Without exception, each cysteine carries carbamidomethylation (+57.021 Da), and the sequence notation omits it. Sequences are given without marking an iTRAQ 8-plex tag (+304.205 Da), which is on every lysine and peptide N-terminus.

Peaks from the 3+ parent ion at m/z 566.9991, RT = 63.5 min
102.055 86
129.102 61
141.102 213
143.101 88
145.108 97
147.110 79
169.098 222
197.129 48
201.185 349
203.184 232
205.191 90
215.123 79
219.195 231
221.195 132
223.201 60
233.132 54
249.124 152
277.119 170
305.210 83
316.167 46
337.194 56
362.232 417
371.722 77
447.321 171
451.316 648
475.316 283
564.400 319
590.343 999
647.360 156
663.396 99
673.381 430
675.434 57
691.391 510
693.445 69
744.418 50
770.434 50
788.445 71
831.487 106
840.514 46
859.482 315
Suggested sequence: GLDTPAFELK (confidence 99%)
PTMs: only the fixed ones; Share of listed intensity explained: 74%; Cleavages seen: 9 of 9; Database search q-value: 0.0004; Precursor neutral mass: 1697.975 Da
Ion assignments:
b3 590.343
y1 451.316
b4 691.391
b4-H2O 673.381
b1 362.232
y2 564.400
b6 859.482
b2 475.316
internal PA 169.098
internal PA-CO 141.102
a2 447.321
internal FE 277.119
internal FE-CO 249.124
a6 831.487
a4 663.396
imm(E) 102.055
tag ion 305.210
b5 788.445
y3 693.445
y3-H2O 675.434
b5-H2O 770.434
internal PAF 316.167
y4 840.514

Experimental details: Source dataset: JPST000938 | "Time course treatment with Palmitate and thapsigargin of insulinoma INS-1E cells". The sample originates from Rattus rattus. The sample: material: INS-1E insulinoma cells; strain: INS-1E. Protein cleavage by trypsin. Acquisition: HCD on LTQ Orbitrap Velos.